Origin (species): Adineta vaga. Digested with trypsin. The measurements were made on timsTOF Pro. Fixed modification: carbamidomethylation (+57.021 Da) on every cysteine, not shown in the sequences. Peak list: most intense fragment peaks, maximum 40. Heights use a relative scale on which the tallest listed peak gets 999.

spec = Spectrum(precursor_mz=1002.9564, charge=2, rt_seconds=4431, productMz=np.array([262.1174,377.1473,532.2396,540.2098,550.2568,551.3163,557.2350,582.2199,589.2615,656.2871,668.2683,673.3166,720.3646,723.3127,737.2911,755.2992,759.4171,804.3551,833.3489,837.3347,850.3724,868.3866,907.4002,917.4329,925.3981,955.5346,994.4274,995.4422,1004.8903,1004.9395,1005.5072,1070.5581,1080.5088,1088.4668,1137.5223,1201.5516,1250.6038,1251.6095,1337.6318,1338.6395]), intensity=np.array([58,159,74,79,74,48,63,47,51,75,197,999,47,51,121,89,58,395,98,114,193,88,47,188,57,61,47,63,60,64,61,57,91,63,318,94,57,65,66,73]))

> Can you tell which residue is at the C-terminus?
Glutamine (Q).

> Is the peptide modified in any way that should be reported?
No, none to report.

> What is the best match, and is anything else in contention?
NFDYQSIGYLMPEKDGQ (prob. 99%)

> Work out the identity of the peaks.
262.1174 = b2; 377.1473 = b3; 532.2396 = y9-NH3++; 540.2098 = b4; 656.2871 = y6-NH3; 668.2683 = b5; 673.3166 = y6; 737.2911 = b6-H2O; 755.2992 = b6; 804.3551 = y7; 850.3724 = b7-H2O; 868.3866 = b7; 907.4002 = b8-H2O; 917.4329 = y8; 925.3981 = b8; 994.4274 = prec-NH3++; 1080.5088 = y9; 1088.4668 = b9; 1137.5223 = y10; 1201.5516 = b10; 1250.6038 = y11; 1251.6095 = y11 iso1; 1337.6318 = y12; 1338.6395 = y12 iso1

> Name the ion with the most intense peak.
m/z 673.3166 represents y6, namely the last 6 residues (PEKDGQ), charge 1+.

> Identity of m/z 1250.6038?
m/z: 1250.6038 | Ion: y11 | Description: the last 11 residues (IGYLMPEKDGQ), charge 1+

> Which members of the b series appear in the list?
b2, b3, b4, b5, b6, b7, b8, b9 and b10.